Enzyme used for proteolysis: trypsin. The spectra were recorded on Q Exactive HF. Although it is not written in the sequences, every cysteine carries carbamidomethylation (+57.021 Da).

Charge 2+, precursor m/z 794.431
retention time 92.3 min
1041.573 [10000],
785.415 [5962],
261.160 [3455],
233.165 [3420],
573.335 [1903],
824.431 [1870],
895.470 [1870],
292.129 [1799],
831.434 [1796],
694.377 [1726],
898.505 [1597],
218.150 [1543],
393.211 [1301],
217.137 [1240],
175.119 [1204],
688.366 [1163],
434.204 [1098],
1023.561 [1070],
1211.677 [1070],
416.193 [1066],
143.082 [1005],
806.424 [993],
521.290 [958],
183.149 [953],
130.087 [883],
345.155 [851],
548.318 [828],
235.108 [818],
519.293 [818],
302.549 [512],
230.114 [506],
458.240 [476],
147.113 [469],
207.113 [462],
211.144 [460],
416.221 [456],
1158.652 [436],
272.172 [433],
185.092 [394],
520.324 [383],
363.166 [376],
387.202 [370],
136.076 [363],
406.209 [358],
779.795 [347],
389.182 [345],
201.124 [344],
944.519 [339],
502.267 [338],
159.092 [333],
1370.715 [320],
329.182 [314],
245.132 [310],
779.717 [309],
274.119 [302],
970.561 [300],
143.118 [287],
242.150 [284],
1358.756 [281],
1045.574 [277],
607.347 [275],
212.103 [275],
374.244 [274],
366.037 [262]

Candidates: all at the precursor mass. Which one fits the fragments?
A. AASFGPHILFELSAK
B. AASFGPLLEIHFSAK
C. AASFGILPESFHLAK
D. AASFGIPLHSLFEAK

Answer: D (AASFGIPLHSLFEAK). b and y ions matched in the spectrum: 9 for A, 11 for B, 12 for C and 15 for D.

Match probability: 99%
Labelled peaks:
y1: 147.113
y2: 218.150
y5: 607.347
y6: 694.377
y7: 831.434
y7 2+: 416.221
y8: 944.519
y9: 1041.573
y9 2+: 521.290
y11: 1211.677
y12: 1358.756
b2: 143.082
b3: 230.114
b5: 434.204
b13: 1370.715
y1-NH3: 130.087
y2-NH3: 201.124
y3-H2O: 329.182
y9-H2O: 1023.561
b3-H2O: 212.103
b5-H2O: 416.193
a5: 406.209
internal IP-CO: 183.149
internal SF-CO: 207.113
internal IP: 211.144
internal LF-CO: 233.165
internal SF: 235.108
internal LF: 261.160
internal SFG-H2O: 274.119
internal SFG: 292.129
internal ASFG: 363.166
internal PLHSL: 548.318